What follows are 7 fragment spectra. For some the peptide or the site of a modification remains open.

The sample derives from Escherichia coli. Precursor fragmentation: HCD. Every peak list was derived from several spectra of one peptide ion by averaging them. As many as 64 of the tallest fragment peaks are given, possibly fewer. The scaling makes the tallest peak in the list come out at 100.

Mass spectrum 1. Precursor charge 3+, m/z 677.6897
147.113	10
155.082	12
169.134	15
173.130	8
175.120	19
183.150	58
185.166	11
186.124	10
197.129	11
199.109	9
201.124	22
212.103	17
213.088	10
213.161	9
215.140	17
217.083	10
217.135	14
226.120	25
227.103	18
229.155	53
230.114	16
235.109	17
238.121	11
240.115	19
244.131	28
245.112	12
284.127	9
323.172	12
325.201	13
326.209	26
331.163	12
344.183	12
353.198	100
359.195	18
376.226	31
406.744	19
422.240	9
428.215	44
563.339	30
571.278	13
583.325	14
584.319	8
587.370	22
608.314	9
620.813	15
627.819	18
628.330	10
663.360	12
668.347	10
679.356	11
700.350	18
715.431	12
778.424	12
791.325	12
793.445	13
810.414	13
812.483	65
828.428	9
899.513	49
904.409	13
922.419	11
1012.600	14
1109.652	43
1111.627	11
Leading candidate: YTGEQETLPLSPQWILR [0.90]
Matched peaks:
147.113	10	unassigned
155.082	12	unassigned
169.134	15	unassigned
173.130	8	unassigned
175.120	19	y1
183.150	58	unassigned
185.166	11	unassigned
186.124	10	unassigned
197.129	11	unassigned
199.109	9	unassigned
201.124	22	unassigned
212.103	17	unassigned
213.088	10	unassigned
213.161	9	unassigned
215.140	17	unassigned
217.083	10	unassigned
217.135	14	unassigned
226.120	25	unassigned
227.103	18	unassigned
229.155	53	unassigned
230.114	16	unassigned
235.109	17	unassigned
238.121	11	unassigned
240.115	19	unassigned
244.131	28	unassigned
245.112	12	unassigned
284.127	9	unassigned
323.172	12	unassigned
325.201	13	unassigned
326.209	26	unassigned
331.163	12	unassigned
344.183	12	ETL internal
353.198	100	unassigned
359.195	18	unassigned
376.226	31	unassigned
406.744	19	y6^2+
422.240	9	unassigned
428.215	44	unassigned
563.339	30	unassigned
571.278	13	unassigned
583.325	14	unassigned
584.319	8	unassigned
587.370	22	y4
608.314	9	unassigned
620.813	15	unassigned
627.819	18	unassigned
628.330	10	unassigned
663.360	12	unassigned
668.347	10	unassigned
679.356	11	unassigned
700.350	18	unassigned
715.431	12	y5
778.424	12	unassigned
791.325	12	b7-H2O
793.445	13	unassigned
810.414	13	unassigned
812.483	65	y6
828.428	9	unassigned
899.513	49	y7
904.409	13	b8-H2O
922.419	11	b8
1012.600	14	y8
1109.652	43	y9
1111.627	11	unassigned

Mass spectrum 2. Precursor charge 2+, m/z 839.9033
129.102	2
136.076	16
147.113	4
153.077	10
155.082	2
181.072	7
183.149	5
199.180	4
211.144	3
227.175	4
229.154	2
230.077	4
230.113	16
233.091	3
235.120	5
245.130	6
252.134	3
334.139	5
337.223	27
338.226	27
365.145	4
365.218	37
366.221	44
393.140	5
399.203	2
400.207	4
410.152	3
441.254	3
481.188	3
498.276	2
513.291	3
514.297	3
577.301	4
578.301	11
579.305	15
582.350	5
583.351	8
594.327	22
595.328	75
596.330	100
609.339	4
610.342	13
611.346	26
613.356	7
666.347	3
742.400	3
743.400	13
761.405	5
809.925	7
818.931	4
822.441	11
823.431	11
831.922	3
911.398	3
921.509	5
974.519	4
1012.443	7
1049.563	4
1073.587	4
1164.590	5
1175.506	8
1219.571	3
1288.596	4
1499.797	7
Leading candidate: YSTYDGAVGVTSSMLK [0.90]
Matched peaks:
129.102	2	y1-H2O
136.076	16	imm. Y
147.113	4	y1
153.077	10	unassigned
155.082	2	unassigned
181.072	7	unassigned
183.149	5	unassigned
199.180	4	unassigned
211.144	3	unassigned
227.175	4	unassigned
229.154	2	unassigned
230.077	4	unassigned
230.113	16	unassigned
233.091	3	b2-H2O
235.120	5	unassigned
245.130	6	unassigned
252.134	3	unassigned
334.139	5	b3-H2O
337.223	27	unassigned
338.226	27	unassigned
365.145	4	unassigned
365.218	37	unassigned
366.221	44	unassigned
393.140	5	unassigned
399.203	2	unassigned
400.207	4	unassigned
410.152	3	unassigned
441.254	3	unassigned
481.188	3	unassigned
498.276	2	unassigned
513.291	3	unassigned
514.297	3	unassigned
577.301	4	unassigned
578.301	11	unassigned
579.305	15	unassigned
582.350	5	unassigned
583.351	8	unassigned
594.327	22	unassigned
595.328	75	unassigned
596.330	100	unassigned
609.339	4	unassigned
610.342	13	unassigned
611.346	26	unassigned
613.356	7	unassigned
666.347	3	y6
742.400	3	unassigned
743.400	13	unassigned
761.405	5	unassigned
809.925	7	unassigned
818.931	4	unassigned
822.441	11	y8
823.431	11	y8 M+1
831.922	3	unassigned
911.398	3	unassigned
921.509	5	y9
974.519	4	y10-H2O
1012.443	7	unassigned
1049.563	4	y11
1073.587	4	unassigned
1164.590	5	y12
1175.506	8	unassigned
1219.571	3	unassigned
1288.596	4	unassigned
1499.797	7	unassigned

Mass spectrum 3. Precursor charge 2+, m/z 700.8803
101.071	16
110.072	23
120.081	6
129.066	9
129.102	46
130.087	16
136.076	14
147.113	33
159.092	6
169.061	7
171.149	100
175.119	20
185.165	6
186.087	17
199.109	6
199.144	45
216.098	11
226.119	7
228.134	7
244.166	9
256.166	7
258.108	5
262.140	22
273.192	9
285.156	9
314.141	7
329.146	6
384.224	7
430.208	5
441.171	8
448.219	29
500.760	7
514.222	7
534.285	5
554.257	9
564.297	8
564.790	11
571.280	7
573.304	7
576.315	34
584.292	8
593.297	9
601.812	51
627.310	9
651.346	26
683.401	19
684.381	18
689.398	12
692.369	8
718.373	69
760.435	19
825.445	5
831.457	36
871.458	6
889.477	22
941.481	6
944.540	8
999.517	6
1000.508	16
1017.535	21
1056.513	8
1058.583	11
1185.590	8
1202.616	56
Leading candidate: VVGQQEAIKWDK [0.99]
Matched peaks:
101.071	16	imm. Q
110.072	23	unassigned
120.081	6	unassigned
129.066	9	unassigned
129.102	46	y1-H2O
130.087	16	y1-NH3
136.076	14	unassigned
147.113	33	y1
159.092	6	imm. W
169.061	7	unassigned
171.149	100	a2
175.119	20	unassigned
185.165	6	unassigned
186.087	17	GQ internal
199.109	6	unassigned
199.144	45	b2
216.098	11	unassigned
226.119	7	unassigned
228.134	7	unassigned
244.166	9	unassigned
256.166	7	b3
258.108	5	QE internal
262.140	22	y2
273.192	9	unassigned
285.156	9	VGQ internal
314.141	7	GQQ internal
329.146	6	QEA internal
384.224	7	b4
430.208	5	y3-H2O
441.171	8	unassigned
448.219	29	y3
500.760	7	y8-NH3^2+
514.222	7	unassigned
534.285	5	unassigned
554.257	9	unassigned
564.297	8	y9-H2O^2+
564.790	11	y9-NH3^2+
571.280	7	unassigned
573.304	7	y9^2+
576.315	34	y4
584.292	8	unassigned
593.297	9	y10-NH3^2+
601.812	51	y10^2+
627.310	9	unassigned
651.346	26	y11^2+
683.401	19	unassigned
684.381	18	unassigned
689.398	12	y5
692.369	8	precursor-NH3^2+
718.373	69	unassigned
760.435	19	y6
825.445	5	b8
831.457	36	unassigned
871.458	6	unassigned
889.477	22	y7
941.481	6	unassigned
944.540	8	unassigned
999.517	6	y8-H2O
1000.508	16	y8-NH3
1017.535	21	y8
1056.513	8	unassigned
1058.583	11	unassigned
1185.590	8	y10-NH3
1202.616	56	y10

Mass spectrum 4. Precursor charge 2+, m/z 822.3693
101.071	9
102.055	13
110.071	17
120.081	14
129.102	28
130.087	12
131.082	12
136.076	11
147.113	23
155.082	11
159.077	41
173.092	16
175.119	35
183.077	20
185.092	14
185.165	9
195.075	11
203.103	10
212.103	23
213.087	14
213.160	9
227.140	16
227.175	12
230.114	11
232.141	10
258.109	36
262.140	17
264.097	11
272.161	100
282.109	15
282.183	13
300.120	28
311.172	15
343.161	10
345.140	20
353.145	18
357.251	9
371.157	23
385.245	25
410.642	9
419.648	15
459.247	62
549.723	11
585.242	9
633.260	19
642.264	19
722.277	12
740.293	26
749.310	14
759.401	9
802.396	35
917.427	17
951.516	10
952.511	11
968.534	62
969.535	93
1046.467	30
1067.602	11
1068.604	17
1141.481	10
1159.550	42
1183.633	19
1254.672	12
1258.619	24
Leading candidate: EAGVQEADFLANVDK + a potassium ion in place of a proton (+37.956 Da) (site open) [0.60]
Matched peaks:
101.071	9	imm. Q
102.055	13	a1
110.071	17	unassigned
120.081	14	imm. F
129.102	28	y1-H2O
130.087	12	y1-NH3
131.082	12	unassigned
136.076	11	unassigned
147.113	23	y1
155.082	11	unassigned
159.077	41	unassigned
173.092	16	a2
175.119	35	unassigned
183.077	20	b2-H2O
185.092	14	unassigned
185.165	9	unassigned
195.075	11	unassigned
203.103	10	unassigned
212.103	23	unassigned
213.087	14	unassigned
213.160	9	unassigned
227.140	16	unassigned
227.175	12	unassigned
230.114	11	a3
232.141	10	unassigned
258.109	36	b3
262.140	17	y2
264.097	11	unassigned
272.161	100	unassigned
282.109	15	unassigned
282.183	13	unassigned
300.120	28	unassigned
311.172	15	unassigned
343.161	10	unassigned
345.140	20	unassigned
353.145	18	unassigned
357.251	9	unassigned
371.157	23	unassigned
385.245	25	unassigned
410.642	9	unassigned
419.648	15	unassigned
459.247	62	unassigned
549.723	11	unassigned
585.242	9	unassigned
633.260	19	unassigned
642.264	19	unassigned
722.277	12	unassigned
740.293	26	unassigned
749.310	14	y14-NH3^2+
759.401	9	unassigned
802.396	35	unassigned
917.427	17	unassigned
951.516	10	unassigned
952.511	11	unassigned
968.534	62	unassigned
969.535	93	unassigned
1046.467	30	unassigned
1067.602	11	unassigned
1068.604	17	unassigned
1141.481	10	y10-H2O
1159.550	42	unassigned
1183.633	19	unassigned
1254.672	12	unassigned
1258.619	24	unassigned

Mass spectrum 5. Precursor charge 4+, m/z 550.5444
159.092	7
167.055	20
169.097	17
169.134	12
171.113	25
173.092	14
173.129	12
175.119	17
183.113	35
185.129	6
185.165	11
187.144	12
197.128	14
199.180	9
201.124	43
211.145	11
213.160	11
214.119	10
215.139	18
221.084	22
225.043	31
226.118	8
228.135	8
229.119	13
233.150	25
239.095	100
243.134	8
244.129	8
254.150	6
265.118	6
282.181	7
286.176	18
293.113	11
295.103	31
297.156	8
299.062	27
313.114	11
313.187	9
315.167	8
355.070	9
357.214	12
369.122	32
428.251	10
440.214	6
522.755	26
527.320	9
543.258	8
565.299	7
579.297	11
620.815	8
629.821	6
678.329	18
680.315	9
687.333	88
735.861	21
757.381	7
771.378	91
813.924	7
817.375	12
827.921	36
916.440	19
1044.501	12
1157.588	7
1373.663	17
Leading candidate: YELHHHVQITDPAIVAAATL [0.99]
Matched peaks:
159.092	7	unassigned
167.055	20	unassigned
169.097	17	PA internal
169.134	12	unassigned
171.113	25	VA internal
173.092	14	AT internal
173.129	12	unassigned
175.119	17	unassigned
183.113	35	unassigned
185.129	6	AI internal
185.165	11	IV-CO internal
187.144	12	unassigned
197.128	14	unassigned
199.180	9	unassigned
201.124	43	unassigned
211.145	11	unassigned
213.160	11	IV internal
214.119	10	AAA internal
215.139	18	y2-H2O
221.084	22	unassigned
225.043	31	unassigned
226.118	8	AAT-H2O internal
228.135	8	VQ internal
229.119	13	unassigned
233.150	25	y2
239.095	100	unassigned
243.134	8	EL internal
244.129	8	AAT internal
254.150	6	unassigned
265.118	6	a2
282.181	7	PAI internal
286.176	18	y3-H2O
293.113	11	b2
295.103	31	unassigned
297.156	8	unassigned
299.062	27	unassigned
313.114	11	unassigned
313.187	9	VAAA internal
315.167	8	AAAT internal
355.070	9	unassigned
357.214	12	y4-H2O
369.122	32	unassigned
428.251	10	y5-H2O
440.214	6	unassigned
522.755	26	b8^2+
527.320	9	y6-H2O
543.258	8	b4
565.299	7	unassigned
579.297	11	b9^2+
620.815	8	b10-H2O^2+
629.821	6	b10^2+
678.329	18	b11-H2O^2+
680.315	9	b5
687.333	88	b11^2+
735.861	21	b12^2+
757.381	7	unassigned
771.378	91	b13^2+
813.924	7	unassigned
817.375	12	b6
827.921	36	b14^2+
916.440	19	b7
1044.501	12	b8
1157.588	7	b9
1373.663	17	b11

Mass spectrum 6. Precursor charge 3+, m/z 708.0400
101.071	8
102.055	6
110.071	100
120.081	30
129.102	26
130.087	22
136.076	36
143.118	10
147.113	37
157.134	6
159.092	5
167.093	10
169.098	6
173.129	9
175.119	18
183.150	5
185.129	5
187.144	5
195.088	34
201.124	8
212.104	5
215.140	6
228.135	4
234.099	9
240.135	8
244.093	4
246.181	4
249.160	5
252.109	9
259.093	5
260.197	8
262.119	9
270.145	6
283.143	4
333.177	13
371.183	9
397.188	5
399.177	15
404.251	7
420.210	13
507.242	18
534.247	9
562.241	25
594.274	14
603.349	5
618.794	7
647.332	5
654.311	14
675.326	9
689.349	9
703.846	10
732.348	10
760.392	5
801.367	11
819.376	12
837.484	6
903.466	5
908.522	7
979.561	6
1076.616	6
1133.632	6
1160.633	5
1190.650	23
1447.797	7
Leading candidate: HGGFYLGSIGGPAAVLAQGSIK with a sodium ion in place of a proton (+21.982 Da) (unlocalised) [0.99]
Matched peaks:
101.071	8	imm. Q
102.055	6	unassigned
110.071	100	imm. H
120.081	30	imm. F
129.102	26	unassigned
130.087	22	unassigned
136.076	36	imm. Y
143.118	10	unassigned
147.113	37	unassigned
157.134	6	LA-CO internal
159.092	5	unassigned
167.093	10	a2
169.098	6	y1
173.129	9	SI-CO internal
175.119	18	unassigned
183.150	5	unassigned
185.129	5	LA internal
187.144	5	unassigned
195.088	34	b2
201.124	8	SI internal
212.104	5	GGP internal
215.140	6	unassigned
228.135	4	IGG internal
234.099	9	b3-H2O
240.135	8	PAA internal
244.093	4	unassigned
246.181	4	unassigned
249.160	5	unassigned
252.109	9	b3
259.093	5	unassigned
260.197	8	unassigned
262.119	9	GGF internal
270.145	6	unassigned
283.143	4	GGPA internal
333.177	13	unassigned
371.183	9	a4
397.188	5	unassigned
399.177	15	b4
404.251	7	unassigned
420.210	13	unassigned
507.242	18	unassigned
534.247	9	a5
562.241	25	b5
594.274	14	unassigned
603.349	5	unassigned
618.794	7	unassigned
647.332	5	a6
654.311	14	unassigned
675.326	9	b6
689.349	9	unassigned
703.846	10	unassigned
732.348	10	b7
760.392	5	unassigned
801.367	11	b8-H2O
819.376	12	b8
837.484	6	y8
903.466	5	unassigned
908.522	7	y9
979.561	6	y10
1076.616	6	y11
1133.632	6	y12
1160.633	5	unassigned
1190.650	23	y13
1447.797	7	y16

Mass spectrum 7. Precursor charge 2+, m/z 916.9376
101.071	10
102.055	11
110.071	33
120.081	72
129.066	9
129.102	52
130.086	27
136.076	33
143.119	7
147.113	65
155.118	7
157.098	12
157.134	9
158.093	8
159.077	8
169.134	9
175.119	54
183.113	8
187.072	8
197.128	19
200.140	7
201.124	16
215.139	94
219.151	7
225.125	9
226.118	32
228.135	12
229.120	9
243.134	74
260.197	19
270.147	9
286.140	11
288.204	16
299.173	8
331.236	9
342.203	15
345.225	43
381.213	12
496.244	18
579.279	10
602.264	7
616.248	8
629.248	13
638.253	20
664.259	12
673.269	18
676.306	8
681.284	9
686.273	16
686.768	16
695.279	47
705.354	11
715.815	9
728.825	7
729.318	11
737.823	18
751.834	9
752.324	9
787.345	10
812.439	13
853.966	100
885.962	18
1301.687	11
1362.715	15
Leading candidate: EIVFTSGATESDNLAIK, carrying a potassium ion in place of a proton (+37.956 Da) at an undetermined site [0.90]
Matched peaks:
101.071	10	unassigned
102.055	11	a1
110.071	33	unassigned
120.081	72	imm. F
129.066	9	unassigned
129.102	52	y1-H2O
130.086	27	y1-NH3
136.076	33	unassigned
143.119	7	unassigned
147.113	65	y1
155.118	7	unassigned
157.098	12	unassigned
157.134	9	unassigned
158.093	8	unassigned
159.077	8	unassigned
169.134	9	unassigned
175.119	54	unassigned
183.113	8	unassigned
187.072	8	unassigned
197.128	19	unassigned
200.140	7	unassigned
201.124	16	unassigned
215.139	94	a2
219.151	7	unassigned
225.125	9	b2-H2O
226.118	32	unassigned
228.135	12	unassigned
229.120	9	unassigned
243.134	74	b2
260.197	19	y2
270.147	9	unassigned
286.140	11	unassigned
288.204	16	unassigned
299.173	8	NLA internal
331.236	9	y3
342.203	15	b3
345.225	43	unassigned
381.213	12	unassigned
496.244	18	unassigned
579.279	10	unassigned
602.264	7	unassigned
616.248	8	unassigned
629.248	13	unassigned
638.253	20	unassigned
664.259	12	unassigned
673.269	18	unassigned
676.306	8	unassigned
681.284	9	unassigned
686.273	16	unassigned
686.768	16	unassigned
695.279	47	unassigned
705.354	11	unassigned
715.815	9	unassigned
728.825	7	unassigned
729.318	11	unassigned
737.823	18	y14-NH3^2+
751.834	9	unassigned
752.324	9	unassigned
787.345	10	unassigned
812.439	13	unassigned
853.966	100	unassigned
885.962	18	unassigned
1301.687	11	unassigned
1362.715	15	unassigned